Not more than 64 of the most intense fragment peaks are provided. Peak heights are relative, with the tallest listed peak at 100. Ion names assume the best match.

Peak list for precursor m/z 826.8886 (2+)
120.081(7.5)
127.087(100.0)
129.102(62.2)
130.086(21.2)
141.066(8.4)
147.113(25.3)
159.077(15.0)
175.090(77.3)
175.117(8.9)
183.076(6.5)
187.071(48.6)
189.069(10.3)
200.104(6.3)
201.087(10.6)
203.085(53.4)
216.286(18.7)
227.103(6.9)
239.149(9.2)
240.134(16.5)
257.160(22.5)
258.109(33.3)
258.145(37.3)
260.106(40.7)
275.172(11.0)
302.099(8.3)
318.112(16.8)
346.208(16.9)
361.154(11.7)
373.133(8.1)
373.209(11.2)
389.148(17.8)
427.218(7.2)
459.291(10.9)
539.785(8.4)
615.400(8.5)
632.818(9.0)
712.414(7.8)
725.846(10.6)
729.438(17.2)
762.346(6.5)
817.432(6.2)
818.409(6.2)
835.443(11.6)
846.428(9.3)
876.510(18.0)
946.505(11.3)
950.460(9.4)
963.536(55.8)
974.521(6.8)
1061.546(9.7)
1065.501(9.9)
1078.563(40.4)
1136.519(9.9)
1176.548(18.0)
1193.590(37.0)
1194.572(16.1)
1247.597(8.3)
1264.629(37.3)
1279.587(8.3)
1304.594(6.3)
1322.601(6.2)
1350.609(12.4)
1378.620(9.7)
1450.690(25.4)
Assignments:
147.113,y1 +K
275.172,y2 +Q
346.208,y3 +A
459.291,y4 +L
729.438,y6 +NR
876.510,y7 +F
963.536,y8 +S
1078.563,y9 +D
539.785,y9++
1193.590,y10 +D
1264.629,y11 +A
632.818,y11++
1450.690,y13 +GE
725.846,y13++
203.085,b2 +AM
260.106,b3 +G
389.148,b4 +E
129.102,y1-H2O
130.086,y1-NH3
257.160,y2-H2O
258.145,y2-NH3
712.414,y6-NH3
946.505,y8-NH3
1061.546,y9-NH3
1247.597,y11-NH3
175.090,a2
361.154,a4
159.077,GE-CO internal
183.076,EA-H2O internal
187.071,GE internal
189.069,MG internal
200.104,AQ internal
201.087,EA internal
258.109,GEA internal
302.099,ADD internal
318.112,MGE internal
373.133,GEAD internal
120.081,immonium F
Top hit: AMGEADDSFNRLAQK
P(correct): 99%
Calculated monoisotopic mass: 1651.7624 Da | Precursor error: +0.1 ppm | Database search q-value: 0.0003 | Residues the ladder does not order: A1-M2, N10-R11

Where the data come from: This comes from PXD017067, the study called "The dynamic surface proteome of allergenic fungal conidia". Sample conditions: organism: Alternaria alternata; material: resting conidia. Peptides were generated by digestion with trypsin. The peptides were measured on Q Exactive.